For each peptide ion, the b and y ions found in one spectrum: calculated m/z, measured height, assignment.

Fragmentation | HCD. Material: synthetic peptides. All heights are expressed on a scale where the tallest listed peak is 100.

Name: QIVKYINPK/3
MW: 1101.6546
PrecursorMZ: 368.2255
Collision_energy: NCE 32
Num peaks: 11
122.586 2 y2^2+
147.113 26 y1
242.150 1 b2
244.166 100 y2
358.208 36 y3
381.729 11 y6^2+
431.263 3 y7^2+
471.293 21 y4
632.377 1 b5
634.356 39 y5
762.451 7 y6

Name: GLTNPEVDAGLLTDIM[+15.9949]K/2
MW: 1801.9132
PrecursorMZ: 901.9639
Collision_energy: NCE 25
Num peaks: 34
147.113 4 y1
171.113 19 b2
272.160 14 b3
294.148 12 y2
386.203 17 b4
407.232 9 y3
483.256 3 b5
522.259 16 y4
612.299 6 b6
623.307 24 y5
709.366 100 y13^2+
711.367 15 b7
736.391 24 y6
766.387 23 y14^2+
816.911 9 y15^2+
826.394 5 b8
849.475 7 y7
873.453 1 y16^2+
897.431 7 b9
906.496 30 y8
954.453 3 b10
977.534 21 y9
1067.537 5 b11
1092.561 54 y10
1180.621 4 b12
1191.629 20 y11
1281.668 2 b13
1320.672 9 y12
1396.695 2 b14
1417.724 82 y13
1509.780 1 b15
1531.767 5 y14
1632.815 1 y15
1656.815 1 b16

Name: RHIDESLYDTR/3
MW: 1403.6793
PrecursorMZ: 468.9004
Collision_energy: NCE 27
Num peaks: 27
147.587 2 b2^2+
175.119 4 y1
204.129 2 b3^2+
261.643 42 b4^2+
276.167 92 y2
277.632 11 y4^2+
294.167 18 b2
326.164 27 b5^2+
369.680 41 b6^2+
391.194 34 y3
407.251 10 b3
426.222 3 b7^2+
442.211 1 y7^2+
499.725 1 y8^2+
507.754 1 b8^2+
522.278 17 b4
554.257 100 y4
556.267 4 y9^2+
565.267 4 b9^2+
651.321 18 b5
667.341 25 y5
738.353 48 b6
754.373 19 y6
851.437 19 b7
883.416 7 y7
998.443 5 y8
1014.500 1 b8

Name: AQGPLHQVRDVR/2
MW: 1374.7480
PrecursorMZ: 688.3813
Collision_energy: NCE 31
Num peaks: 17
175.119 13 y1
200.103 2 b2
257.124 1 b3
274.187 100 y2
389.214 2 y3
455.254 1 y7^2+
560.323 2 y9^2+
588.833 5 y10^2+
601.325 1 b11^2+
604.320 2 b6
652.863 1 y11^2+
772.442 1 y6
831.447 1 b8
909.501 2 y7
987.548 2 b9
1102.575 64 b10
1201.644 4 b11

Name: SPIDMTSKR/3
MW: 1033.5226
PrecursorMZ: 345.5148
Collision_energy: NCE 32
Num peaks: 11
175.119 100 y1
185.092 15 b2
303.214 18 y2
311.671 12 y5^2+
369.184 13 y6^2+
390.246 44 y3
425.726 8 y7^2+
491.294 70 y4
622.334 60 y5
737.361 90 y6
850.445 19 y7

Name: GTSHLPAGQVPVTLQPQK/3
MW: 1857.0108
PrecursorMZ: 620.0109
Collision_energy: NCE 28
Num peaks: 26
147.113 4 y1
159.076 1 b2
275.171 1 y2
361.185 2 b8^2+
372.224 25 y3
383.167 2 b4
425.214 29 b9^2+
455.771 87 y8^2+
474.749 12 b10^2+
496.251 22 b5
500.283 4 y4
505.306 4 y9^2+
523.275 3 b11^2+
593.304 3 b6
613.367 6 y5
623.333 1 b13^2+
664.341 9 b7
679.875 1 b14^2+
681.891 1 y13^2+
714.414 29 y6
721.363 6 b8
813.483 9 y7
849.421 61 b9
910.536 100 y8
948.490 35 b10
1009.604 3 y9

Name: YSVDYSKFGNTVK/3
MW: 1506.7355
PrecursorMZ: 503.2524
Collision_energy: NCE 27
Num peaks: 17
147.113 10 y1
246.181 2 y2
251.103 16 b2
397.232 2 y7^2+
440.748 4 y8^2+
465.198 4 b4
518.293 9 y5
522.280 13 y9^2+
579.793 35 y10^2+
629.327 53 y11^2+
665.362 18 y6
672.843 100 y12^2+
681.322 1 b12^2+
793.457 4 y7
880.489 5 y8
1043.552 2 y9
1158.579 4 y10

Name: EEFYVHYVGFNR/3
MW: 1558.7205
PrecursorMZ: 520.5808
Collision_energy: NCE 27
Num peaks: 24
175.119 3 y1
218.619 1 y3^2+
247.130 1 y4^2+
259.092 10 b2
289.162 5 y2
296.664 1 y5^2+
378.195 1 y6^2+
403.179 1 b6^2+
406.161 1 b3
436.230 6 y3
446.725 100 y7^2+
484.711 1 b7^2+
493.252 70 y4
496.259 83 y8^2+
577.791 96 y9^2+
592.320 28 y5
651.325 76 y10^2+
668.293 1 b5
715.846 4 y11^2+
755.383 39 y6
805.352 1 b6
892.442 12 y7
991.511 2 y8
1154.574 1 y9

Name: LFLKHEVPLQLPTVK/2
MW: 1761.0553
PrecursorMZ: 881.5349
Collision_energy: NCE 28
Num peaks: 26
147.113 8 y1
246.181 15 y2
261.160 54 b2
374.244 23 b3
444.282 88 y4
502.339 13 b4
557.366 10 y5
603.356 7 b10^2+
630.869 25 y11^2+
639.398 6 b5
659.898 9 b11^2+
685.424 11 y6
694.917 30 y12^2+
751.459 21 y13^2+
758.948 11 b13^2+
768.440 32 b6
808.482 11 b14^2+
824.993 12 y14^2+
867.509 77 b7
895.561 100 y8
994.630 42 y9
1123.672 47 y10
1205.704 12 b10
1260.731 99 y11
1318.788 45 b11
1388.826 10 y12

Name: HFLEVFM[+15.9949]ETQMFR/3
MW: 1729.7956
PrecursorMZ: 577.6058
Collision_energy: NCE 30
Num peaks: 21
175.119 18 y1
285.135 33 b2
322.187 21 y2
341.671 2 y5^2+
387.203 8 b6^2+
398.219 11 b3
453.228 24 y3
460.720 3 b7^2+
479.710 3 y7^2+
527.261 50 b4
553.244 7 y8^2+
575.766 2 b9^2+
581.286 45 y4
626.330 100 b5
682.334 49 y5
773.398 77 b6
811.377 61 y6
920.433 9 b7
958.412 23 y7
1049.476 3 b8
1105.480 2 y8

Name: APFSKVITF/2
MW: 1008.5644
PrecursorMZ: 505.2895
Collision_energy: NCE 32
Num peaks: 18
166.086 61 y1
169.097 39 b2
267.134 67 y2
315.684 2 b6^2+
316.166 5 b3
380.218 3 y3
403.198 5 b4
422.750 2 b8^2+
469.771 100 y8^2+
479.286 1 y4
531.293 12 b5
607.381 9 y5
630.361 23 b6
694.413 49 y6
743.445 21 b7
841.482 49 y7
844.493 8 b8
938.535 5 y8

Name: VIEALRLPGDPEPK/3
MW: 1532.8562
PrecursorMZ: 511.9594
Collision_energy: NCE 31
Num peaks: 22
147.113 3 y1
213.160 26 b2
235.634 1 y4^2+
244.166 91 y2
341.716 1 b6^2+
342.202 3 b3
370.185 1 y7^2+
373.208 1 y3
413.239 1 b4
470.261 100 y4
504.777 2 y9^2+
561.319 4 y10^2+
596.838 21 y11^2+
642.309 1 y6
661.359 100 y12^2+
682.425 2 b6
717.901 21 y13^2+
739.362 6 y7
795.509 2 b7
852.446 100 y8
1064.610 1 b10
1192.668 3 y11

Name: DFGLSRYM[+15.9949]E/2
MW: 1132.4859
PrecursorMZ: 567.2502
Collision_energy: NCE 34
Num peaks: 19
148.060 31 y1
263.103 76 b2
295.096 10 y2
320.124 90 b3
338.674 1 b6^2+
407.692 2 y6^2+
433.208 4 b4
436.203 2 y7^2+
458.159 5 y3
509.737 2 y8^2+
520.240 1 b5
614.260 9 y4
676.341 9 b6
701.292 79 y5
814.376 18 y6
839.405 4 b7
871.398 100 y7
986.440 2 b8
1018.466 1 y8